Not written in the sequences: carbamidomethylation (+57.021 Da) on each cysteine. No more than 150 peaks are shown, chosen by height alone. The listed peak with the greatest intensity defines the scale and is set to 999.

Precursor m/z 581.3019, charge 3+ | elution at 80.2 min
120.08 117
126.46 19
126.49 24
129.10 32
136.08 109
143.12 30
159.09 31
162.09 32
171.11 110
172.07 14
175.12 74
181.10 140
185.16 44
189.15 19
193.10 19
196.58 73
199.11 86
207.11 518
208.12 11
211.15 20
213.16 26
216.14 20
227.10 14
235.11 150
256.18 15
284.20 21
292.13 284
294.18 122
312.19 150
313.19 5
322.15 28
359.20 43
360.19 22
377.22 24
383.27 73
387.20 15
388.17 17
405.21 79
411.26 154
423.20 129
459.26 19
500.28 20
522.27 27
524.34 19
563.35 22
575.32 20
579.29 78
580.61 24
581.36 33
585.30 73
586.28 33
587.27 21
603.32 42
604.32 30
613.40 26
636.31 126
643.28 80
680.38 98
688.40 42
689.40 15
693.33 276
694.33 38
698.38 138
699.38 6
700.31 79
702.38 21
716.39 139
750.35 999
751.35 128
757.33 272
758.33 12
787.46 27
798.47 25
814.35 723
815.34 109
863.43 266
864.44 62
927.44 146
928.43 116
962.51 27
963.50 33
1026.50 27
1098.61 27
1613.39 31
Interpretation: SFGLPTLVLGGGGYTM[Oxidation]R, 99%
Formula: C78H124N20O23S
Monoisotopic mass: 1740.8869 Da
Precursor mass error: -1.7 ppm
Bond coverage: 13 of 16
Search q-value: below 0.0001
Species: Sordaria macrospora
Neutral mass: 1740.884 Da
Peak assignments: y8-CH4SO = 750.35, y8 = 814.35, a2 = 207.11, b3 = 292.13, y7-CH4SO = 693.33, y7 = 757.33, int PTLV = 411.26, b2 = 235.11, int LPT = 312.19, y9 = 927.44, int PT-H2O = 181.10, b7 = 716.39, b7-H2O = 698.38, y3 = 423.20, y8-CH4SO 13C = 751.35, y6-CH4SO = 636.31, int LPT-H2O = 294.18, F immonium = 120.08, int GL = 171.11, y8 13C = 815.34, Y immonium = 136.08, int PT = 199.11, y5 = 643.28, b4 = 405.21, y6 = 700.31, y5-CH4SO = 579.29, y1 = 175.12, int LVLG = 383.27, b6-H2O = 585.30, int LV-CO = 185.16, y3-CH4SO = 359.20, b6 = 603.32, y7-CH4SO 13C = 694.33, int GL-CO = 143.12, b6 13C = 604.32, y2 = 322.15, y10-CH4SO = 962.51, y4-CH4SO = 522.27, y10 = 1026.50, int LV = 213.16, a4 = 377.22, a6 = 575.32, int LP = 211.15, b4-H2O = 387.20, int GGG = 172.07, y7 13C = 758.33, a2 13C = 208.12, b7-H2O 13C = 699.38, int LPT 13C = 313.19

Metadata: Sample organism: Sordaria macrospora. The enzyme used for digestion was trypsin.